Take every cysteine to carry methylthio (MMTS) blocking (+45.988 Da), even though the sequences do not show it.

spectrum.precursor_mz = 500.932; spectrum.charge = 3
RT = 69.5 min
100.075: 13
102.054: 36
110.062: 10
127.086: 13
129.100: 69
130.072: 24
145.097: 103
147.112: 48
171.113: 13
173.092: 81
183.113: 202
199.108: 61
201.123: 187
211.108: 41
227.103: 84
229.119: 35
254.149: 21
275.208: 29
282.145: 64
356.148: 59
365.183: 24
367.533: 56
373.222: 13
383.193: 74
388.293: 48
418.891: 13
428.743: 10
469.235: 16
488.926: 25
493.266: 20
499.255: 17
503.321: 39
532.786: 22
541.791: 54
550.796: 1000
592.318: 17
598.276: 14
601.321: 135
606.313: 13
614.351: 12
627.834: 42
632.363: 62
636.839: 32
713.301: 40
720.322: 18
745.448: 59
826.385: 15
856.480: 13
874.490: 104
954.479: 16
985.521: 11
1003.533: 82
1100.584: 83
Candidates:
1. EVATPEELEDLKK | 99%
Calculated mass: 1499.7719 Da
Bonds covered: 11 of 12
Protein match: F-BAR domain-containing protein (HPBE_LOCUS9834, A0A3P7ZEG5)
Residues: 483-495
Species: Heligmosomoides polygyrus
Order not fixed by the main ion series: E1-V2
Assignments: 102.054 is a1; 145.097 is internal AT-CO; 147.112 is y1; 171.113 is internal VA; 173.092 is internal AT; 199.108 is internal TP; 201.123 is a2; 211.108 is b2-H2O; 227.103 is internal PE; 229.119 is b2; 275.208 is y2; 282.145 is b3-H2O; 356.148 is internal PEE; 383.193 is b4-H2O; 388.293 is y3; 428.743 is y7-H2O²⁺; 493.266 is y8-H2O²⁺; 503.321 is y4; 541.791 is y9-H2O²⁺; 550.796 is y9²⁺; 592.318 is y10-H2O²⁺; 598.276 is internal PEELE; 601.321 is y10²⁺; 614.351 is y5-H2O; 627.834 is y11-H2O²⁺; 632.363 is y5; 636.839 is y11²⁺; 713.301 is internal PEELED; 745.448 is y6; 856.480 is y7-H2O; 874.490 is y7; 985.521 is y8-H2O; 1003.533 is y8; 1100.584 is y9

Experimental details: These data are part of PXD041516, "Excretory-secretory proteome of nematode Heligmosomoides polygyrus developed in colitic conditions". Sample organism: Heligmosomoides polygyrus bakeri. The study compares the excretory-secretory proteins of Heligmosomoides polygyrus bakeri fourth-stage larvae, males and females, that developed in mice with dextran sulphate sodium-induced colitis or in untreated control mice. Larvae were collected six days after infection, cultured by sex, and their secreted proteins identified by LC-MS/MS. Experimental condition: material: excretory-secretory products; time: L4 stage (6 days post infection). The peptides come from proteins digested with trypsin. Instrument | LTQ Orbitrap Elite.